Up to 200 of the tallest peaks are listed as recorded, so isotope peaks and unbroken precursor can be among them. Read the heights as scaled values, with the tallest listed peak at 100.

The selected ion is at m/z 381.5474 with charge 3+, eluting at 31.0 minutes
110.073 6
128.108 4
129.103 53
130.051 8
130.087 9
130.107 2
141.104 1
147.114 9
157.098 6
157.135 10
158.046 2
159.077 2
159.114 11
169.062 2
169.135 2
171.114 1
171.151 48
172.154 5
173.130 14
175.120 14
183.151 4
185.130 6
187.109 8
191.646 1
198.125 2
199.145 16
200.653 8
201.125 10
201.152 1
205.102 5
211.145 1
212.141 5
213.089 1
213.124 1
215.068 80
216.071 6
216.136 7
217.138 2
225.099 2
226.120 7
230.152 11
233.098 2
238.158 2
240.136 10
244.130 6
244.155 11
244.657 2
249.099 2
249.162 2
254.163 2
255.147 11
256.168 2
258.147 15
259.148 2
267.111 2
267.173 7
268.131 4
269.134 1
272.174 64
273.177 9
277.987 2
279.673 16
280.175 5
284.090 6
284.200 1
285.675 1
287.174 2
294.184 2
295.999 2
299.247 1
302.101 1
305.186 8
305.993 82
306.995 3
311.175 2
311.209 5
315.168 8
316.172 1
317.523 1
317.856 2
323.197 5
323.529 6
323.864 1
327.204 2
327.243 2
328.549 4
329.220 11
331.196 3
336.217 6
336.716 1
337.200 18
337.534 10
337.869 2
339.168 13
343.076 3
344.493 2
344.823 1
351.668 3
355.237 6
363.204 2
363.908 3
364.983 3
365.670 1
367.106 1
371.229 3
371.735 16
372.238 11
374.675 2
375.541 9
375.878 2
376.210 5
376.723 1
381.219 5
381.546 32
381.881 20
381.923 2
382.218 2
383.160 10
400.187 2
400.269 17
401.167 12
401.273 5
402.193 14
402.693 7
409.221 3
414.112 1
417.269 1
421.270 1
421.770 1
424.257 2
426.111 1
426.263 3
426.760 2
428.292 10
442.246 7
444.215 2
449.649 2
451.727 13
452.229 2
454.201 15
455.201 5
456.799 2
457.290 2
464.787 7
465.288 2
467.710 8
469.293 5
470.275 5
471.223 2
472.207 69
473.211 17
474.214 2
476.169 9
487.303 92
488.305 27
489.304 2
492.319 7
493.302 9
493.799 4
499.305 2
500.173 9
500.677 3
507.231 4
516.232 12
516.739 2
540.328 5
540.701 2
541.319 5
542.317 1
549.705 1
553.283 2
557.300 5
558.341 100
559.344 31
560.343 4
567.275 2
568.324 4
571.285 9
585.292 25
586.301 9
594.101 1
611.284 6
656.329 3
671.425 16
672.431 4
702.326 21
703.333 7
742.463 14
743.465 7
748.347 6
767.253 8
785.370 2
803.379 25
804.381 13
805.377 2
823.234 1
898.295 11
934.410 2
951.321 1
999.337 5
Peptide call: (ac)-DGSVAIASKPR
Certainty: confident, 99%
Formula: C48H83N15O17
Monoisotopic mass: 1141.6091 Da
Mass error: +9.8 ppm
Explained intensity: 56%
Cleavages seen: 10 of 10
Protein match: Succinyl-CoA:3-ketoacid coenzyme A transferase 1, mitochondrial (OXCT1, P55809)
Position in protein: 177-187
Measured neutral mass: 1141.620 Da
Order not shown by the fragments: none
Fragment annotation:
ion	m/z
a1	130.05
int AI-CO	157.14
b1	158.05
int AS	159.08
int SV-CO	159.11
int VA	171.11
y1	175.12
int AI	185.13
int SV	187.11
int SK-H2O	198.13
b2	215.07
b2 M+1	216.07
int SK	216.14
int SK M+1	217.14
int GSV-H2O	226.12
int SVA-H2O	240.14
int GSV	244.13
y4^2	244.16
y4^2 M+1	244.66
y2-H2O	254.16
y2-NH3	255.15
int AIA	256.17
int SVA	258.15
int SVA M+1	259.15
y2	272.17
y2 M+1	273.18
y5^2	279.67
y5^2 M+1	280.18
b3-H2O	284.09
int VAI	284.20
int ASK	287.17
b3	302.10
int GSVA	315.17
int GSVA M+1	316.17
y6^2	336.22
y6^2 M+1	336.72
int VAIA	355.24
int SVAI	371.23
y7^2	371.74
y7^2 M+1	372.24
precursor-H2O^3	375.54
precursor-H2O^3 M+1	375.88
precursor^3	381.55
precursor^3 M+1	381.88
precursor^3 M+2	382.22
b4-H2O	383.16
y3	400.27
b4	401.17
y3 M+1	401.27
y8^2	421.27
y8^2 M+1	421.77
a5	444.22
b5-H2O	454.20
b5-H2O M+1	455.20
y9^2	464.79
y9^2 M+1	465.29
y4-H2O	469.29
y4-NH3	470.28
b5	472.21
b5 M+1	473.21
b5 M+2	474.21
y4	487.30
y4 M+1	488.31
y4 M+2	489.30
y5-H2O	540.33
a6	557.30
y5	558.34
y5 M+1	559.34
y5 M+2	560.34
b6	585.29
b6 M+1	586.30
b7	656.33
y6	671.43
y6 M+1	672.43
y7	742.46
y7 M+1	743.47

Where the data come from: The sample is from Homo sapiens. The proteins had been digested by trypsin. The technique used to fragment the peptides was HCD.